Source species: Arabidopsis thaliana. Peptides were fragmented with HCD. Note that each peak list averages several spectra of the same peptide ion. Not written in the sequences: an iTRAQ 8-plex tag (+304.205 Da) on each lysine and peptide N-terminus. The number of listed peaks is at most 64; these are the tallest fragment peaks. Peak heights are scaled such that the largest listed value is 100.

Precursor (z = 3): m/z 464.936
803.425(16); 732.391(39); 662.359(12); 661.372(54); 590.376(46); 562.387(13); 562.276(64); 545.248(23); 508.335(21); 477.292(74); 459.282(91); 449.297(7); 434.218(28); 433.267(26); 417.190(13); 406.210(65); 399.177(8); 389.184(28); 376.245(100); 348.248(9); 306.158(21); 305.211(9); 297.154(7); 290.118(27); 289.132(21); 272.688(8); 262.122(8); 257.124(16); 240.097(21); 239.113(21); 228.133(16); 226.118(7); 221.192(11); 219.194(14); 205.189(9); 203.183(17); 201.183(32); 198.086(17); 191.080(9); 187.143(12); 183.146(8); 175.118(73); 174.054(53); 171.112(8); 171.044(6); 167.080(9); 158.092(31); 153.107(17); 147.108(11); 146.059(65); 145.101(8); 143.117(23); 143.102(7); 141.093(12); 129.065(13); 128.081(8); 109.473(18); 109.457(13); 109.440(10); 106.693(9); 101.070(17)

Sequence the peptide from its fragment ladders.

The precursor ion (m/z 464.936, charge 3+) has a neutral mass of 1391.786 Da.

y ions, from the C-terminus, starting at water plus a proton (19.018):
y1 175.118: +156.100 = R
y2 306.158: +131.040 = M
y3 434.218: +128.060 = Q
y4 562.276: +128.058 = Q
y6 732.391: +170.115 = a gap (could be A + V, or G + L/I, in either order)
y7 803.425: +71.034 = A
From the last y ion up to MH+: 589.37 = a gap (could be E + R, or V + W, after taking off the terminal +304.21, in either order)

b ladder (N-terminus first), start = proton (1.007):
b1 376.245: +375.238 = A with the terminal +304.21
b2 477.292: +101.047 = T
b3 590.376: +113.084 = L/I

The steps fix ATLA(170.115 Da)QQMR, where a mass stands for residues that they leave open. Mass does not tell L from I, so L stands for either.

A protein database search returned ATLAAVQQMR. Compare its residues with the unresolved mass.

170.115 Da is AV, whose residues add up to 170.106.
Whole peptide: calculated 1391.786 Da, measured 1391.786.

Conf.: very high, 99%
Ions assigned:
ion	m/z
b1	376.245
b2-H2O	459.282
b2	477.292
y1	175.118
y4	562.276
b3	590.376
y6	732.391
y1-NH3	158.092
y3	434.218
int AV-CO	143.117
y4-NH3	545.248
y2	306.158
y2-NH3	289.132
imm(Q)	101.070
y7	803.425
int VQ	228.133
int QQ	257.124
y3-NH3	417.190
a3	562.387
tag ion	305.211
a1	348.248
int AV	171.112
a2	449.297